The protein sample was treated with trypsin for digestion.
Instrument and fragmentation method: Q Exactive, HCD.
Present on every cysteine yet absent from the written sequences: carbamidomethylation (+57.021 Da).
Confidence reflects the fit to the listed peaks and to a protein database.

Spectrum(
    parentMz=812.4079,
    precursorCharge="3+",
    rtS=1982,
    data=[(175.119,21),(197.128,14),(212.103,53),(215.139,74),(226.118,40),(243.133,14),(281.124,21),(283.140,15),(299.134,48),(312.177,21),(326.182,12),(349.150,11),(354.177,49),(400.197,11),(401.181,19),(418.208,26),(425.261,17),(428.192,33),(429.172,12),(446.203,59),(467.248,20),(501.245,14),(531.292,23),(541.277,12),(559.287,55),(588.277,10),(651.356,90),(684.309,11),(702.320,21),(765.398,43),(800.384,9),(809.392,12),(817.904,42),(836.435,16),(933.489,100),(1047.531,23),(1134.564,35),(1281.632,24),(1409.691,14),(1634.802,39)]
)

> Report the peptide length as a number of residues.
Peptide length = 21 residues.

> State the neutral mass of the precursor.
That works out to 2434.202 Da: (m/z − 1.00728) × 3.

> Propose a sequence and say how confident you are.
EIPNSFIPQQFSNPANPEIHR
Match confidence: high
Competing matches: none in contention

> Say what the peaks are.
ion	m/z
y1	175.119
internal-PN	212.103
a2	215.139
internal-PQ	226.118
b2	243.133
internal-PNS-H2O	281.124
internal-NPA	283.140
internal-PNS	299.134
y2	312.177
y5²⁺	326.182
internal-NSF	349.150
internal-PQQ	354.177
y3	425.261
internal-PNSF	446.203
y8²⁺	467.248
internal-PQQF	501.245
internal-PNSFI	559.287
internal-PQQFS	588.277
y5	651.356
internal-PQQFSN	702.320
y6	765.398
y14-NH3²⁺	809.392
y14²⁺	817.904
y7	836.435
y8	933.489
y9	1047.531
y10	1134.564
y11	1281.632
y12	1409.691
y14	1634.802

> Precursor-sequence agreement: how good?
The error is -0.4 ppm, given a calculated m/z of 812.4083.

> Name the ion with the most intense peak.
m/z 933.489, ion y8, the last 8 residues (PANPEIHR), charge 1+.